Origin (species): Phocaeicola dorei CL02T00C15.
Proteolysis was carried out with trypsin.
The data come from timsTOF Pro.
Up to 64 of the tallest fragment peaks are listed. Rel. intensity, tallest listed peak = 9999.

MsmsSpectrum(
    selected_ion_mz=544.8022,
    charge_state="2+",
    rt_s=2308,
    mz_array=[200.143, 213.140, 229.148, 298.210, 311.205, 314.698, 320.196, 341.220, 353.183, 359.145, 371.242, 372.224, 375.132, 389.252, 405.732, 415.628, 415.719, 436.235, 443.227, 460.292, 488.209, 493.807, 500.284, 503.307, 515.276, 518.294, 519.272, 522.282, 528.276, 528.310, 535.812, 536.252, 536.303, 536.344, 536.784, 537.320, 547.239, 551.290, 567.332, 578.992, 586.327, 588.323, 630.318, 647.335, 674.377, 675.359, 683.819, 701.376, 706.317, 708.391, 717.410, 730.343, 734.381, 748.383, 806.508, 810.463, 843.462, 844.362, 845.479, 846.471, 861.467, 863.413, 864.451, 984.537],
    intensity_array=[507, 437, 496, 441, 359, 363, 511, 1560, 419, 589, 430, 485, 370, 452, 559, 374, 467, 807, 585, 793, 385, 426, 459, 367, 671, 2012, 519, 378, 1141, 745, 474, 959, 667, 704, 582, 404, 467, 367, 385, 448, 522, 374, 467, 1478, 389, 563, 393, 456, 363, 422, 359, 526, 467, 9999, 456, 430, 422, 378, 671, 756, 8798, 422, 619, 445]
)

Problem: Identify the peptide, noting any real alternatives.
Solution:
  NLLTEETLR, probability 0.99

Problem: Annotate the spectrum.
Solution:
y3	389.252
y4	518.294
y5	647.335
y6	748.383
y7	861.467
b3	341.220
y3-H2O	371.242
y3-NH3	372.224
y4-H2O	500.284
y7-H2O	843.462